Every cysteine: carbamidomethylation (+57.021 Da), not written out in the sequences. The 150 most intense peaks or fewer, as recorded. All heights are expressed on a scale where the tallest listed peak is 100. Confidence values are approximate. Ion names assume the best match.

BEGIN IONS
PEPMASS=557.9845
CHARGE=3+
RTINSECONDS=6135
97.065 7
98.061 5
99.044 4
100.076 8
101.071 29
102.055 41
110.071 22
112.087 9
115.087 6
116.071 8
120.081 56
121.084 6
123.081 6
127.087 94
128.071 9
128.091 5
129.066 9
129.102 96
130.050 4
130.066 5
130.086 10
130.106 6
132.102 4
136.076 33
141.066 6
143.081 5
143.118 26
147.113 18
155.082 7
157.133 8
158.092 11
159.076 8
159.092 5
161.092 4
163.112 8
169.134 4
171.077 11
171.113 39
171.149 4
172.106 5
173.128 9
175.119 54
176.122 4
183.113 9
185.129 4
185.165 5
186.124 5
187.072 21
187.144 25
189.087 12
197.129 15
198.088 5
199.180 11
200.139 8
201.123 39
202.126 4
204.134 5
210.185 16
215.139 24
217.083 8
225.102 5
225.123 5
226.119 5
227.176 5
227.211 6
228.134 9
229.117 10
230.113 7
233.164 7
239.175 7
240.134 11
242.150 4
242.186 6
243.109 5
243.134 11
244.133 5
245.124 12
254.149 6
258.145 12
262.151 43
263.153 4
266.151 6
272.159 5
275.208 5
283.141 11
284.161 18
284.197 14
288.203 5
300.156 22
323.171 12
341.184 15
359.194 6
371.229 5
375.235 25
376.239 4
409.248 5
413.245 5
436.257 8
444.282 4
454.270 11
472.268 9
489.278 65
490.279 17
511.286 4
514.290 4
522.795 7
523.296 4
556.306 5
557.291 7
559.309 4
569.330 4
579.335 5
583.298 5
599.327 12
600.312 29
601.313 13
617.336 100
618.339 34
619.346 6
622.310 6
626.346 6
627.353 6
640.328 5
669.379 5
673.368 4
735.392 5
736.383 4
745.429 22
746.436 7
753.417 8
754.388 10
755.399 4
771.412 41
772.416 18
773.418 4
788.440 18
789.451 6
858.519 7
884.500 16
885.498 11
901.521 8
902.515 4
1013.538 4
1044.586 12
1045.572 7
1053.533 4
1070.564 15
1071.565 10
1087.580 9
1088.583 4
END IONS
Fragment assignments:
| m/z | ion |
|---|---|
| 175.119 | y1 +R |
| 262.151 | y2 +S |
| 375.235 | y3 +L |
| 489.278 | y4 +N |
| 617.336 | y5 +Q |
| 788.440 | y6 +K(+43.01) |
| 901.521 | y7 +L |
| 1087.580 | y9 +GE |
| 171.113 | b2 +LG |
| 284.197 | b3 +L |
| 371.229 | b4 +S |
| 884.500 | b9 |
| 158.092 | y1-NH3 |
| 245.124 | y2-NH3 |
| 599.327 | y5-H2O |
| 600.312 | y5-NH3 |
| 1013.538 | y8-NH3 |
| 1070.564 | y9-NH3 |
| 454.270 | b5-H2O |
| 753.417 | b8-H2O |
| 143.118 | a2 |
| 240.134 | int. GLS-H2O |
| 254.149 | int. TLG-H2O |
| 258.145 | int. GLS |
| 272.159 | int. TLG |
| 300.156 | int. LGE |
| 359.194 | int. GLST |
| 101.071 | Q immonium |
| 102.055 | E immonium |
| 112.087 | R-NH3 immonium |
| 176.122 | y1 13C |
| 263.153 | y2 13C |
| 376.239 | y3 13C |
| 490.279 | y4 13C |
| 601.313 | y5-NH3 13C |
| 618.339 | y5 13C |
| 619.346 | y5 13C2 |
| 885.498 | b9 13C |
| 1071.565 | y9-NH3 13C |
| 1088.583 | y9 13C |
Proposed peptide: LGLSTLGELK(+43.01)QNLSR (0.95)
Modified residues: carbamylation on K10; Monoisotopic mass: 1670.9315 Da; Error: +0.1 ppm; Share of listed intensity explained: 40%; Species: Homo sapiens; Neutral mass: 1670.932 Da; Stretches of unproven order: L1-G2, T5-L6, G7-E8

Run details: The sample was taken from Homo sapiens. Digestion protease: trypsin. Frag. method: HCD.